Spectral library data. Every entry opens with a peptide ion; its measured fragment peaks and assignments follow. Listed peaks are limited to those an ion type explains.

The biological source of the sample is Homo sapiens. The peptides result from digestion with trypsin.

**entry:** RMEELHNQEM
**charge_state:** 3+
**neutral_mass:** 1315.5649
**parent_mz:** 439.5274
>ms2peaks
[288.146, 8] [b2]
[380.167, 8] [internal HNQ]
[398.692, 71] [b6^2]
[400.167, 9] [b3-17]
[417.188, 30] [b3]
[447.201, 10] [b7-17^2]
[455.712, 66] [b7^2]
[503.217, 12] [internal MEEL]
[510.732, 13] [b8-18^2]
[518.237, 26] [a4]
[519.744, 56] [b8^2]
[529.209, 6] [b4-17]
[546.233, 75] [b4]
[575.258, 7] [b9-18^2]
[575.752, 8] [b9-17^2]
[641.305, 6] [b5-18]
[659.317, 100] [b5]
[768.385, 11] [a6]
[796.375, 24] [b6]
[910.418, 8] [b7]
END
Certainty: very high

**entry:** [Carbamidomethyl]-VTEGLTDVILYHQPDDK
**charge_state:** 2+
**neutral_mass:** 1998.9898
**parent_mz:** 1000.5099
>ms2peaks
[226.116, 22] [internal QP]
[258.144, 29] [b2]
[262.139, 12] [y2]
[369.176, 23] [b3-18]
[387.184, 16] [b3]
[444.206, 92] [b4]
[474.222, 100] [y4]
[557.295, 22] [b5]
[602.284, 16] [y5]
[640.331, 38] [b6-18]
[658.344, 28] [b6]
[722.301, 15] [y6-17]
[739.334, 49] [y6]
[755.363, 13] [b7-18]
[773.368, 98] [b7]
[872.449, 54] [b8]
[902.397, 70] [y7]
[922.449, 48] [y16^2]
[927.454, 33] [b16^2]
[957.525, 15] [a9]
[967.518, 14] [b9-18]
[985.522, 50] [b9]
[1015.478, 36] [y8]
[1098.612, 20] [b10]
[1128.579, 30] [y9]
[1227.621, 26] [y10]
[1443.698, 14] [y12]
[1526.770, 18] [b13]
[1613.800, 18] [y14]
END
Certainty: high

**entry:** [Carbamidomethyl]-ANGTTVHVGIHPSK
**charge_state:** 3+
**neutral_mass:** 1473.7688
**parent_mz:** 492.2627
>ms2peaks
[313.190, 29] [y3-18]
[331.196, 69] [y3]
[407.237, 19] [internal HVGI]
[429.242, 11] [y8-17^2]
[437.749, 39] [y8^2]
[468.257, 35] [y4]
[487.287, 31] [y9^2]
[528.797, 17] [y10-18^2]
[537.800, 17] [y10^2]
[538.307, 23] [y10^2 iso1]
[573.300, 11] [a6]
[579.318, 16] [y11-18^2]
[601.301, 14] [b6]
[616.832, 25] [y12^2]
[617.336, 31] [y12^2 iso1]
[638.361, 62] [y6]
[665.352, 36] [y13-17^2]
[673.868, 60] [y13^2]
[737.430, 100] [y7]
[738.367, 11] [b7]
[874.492, 38] [y8]
END
Certainty: high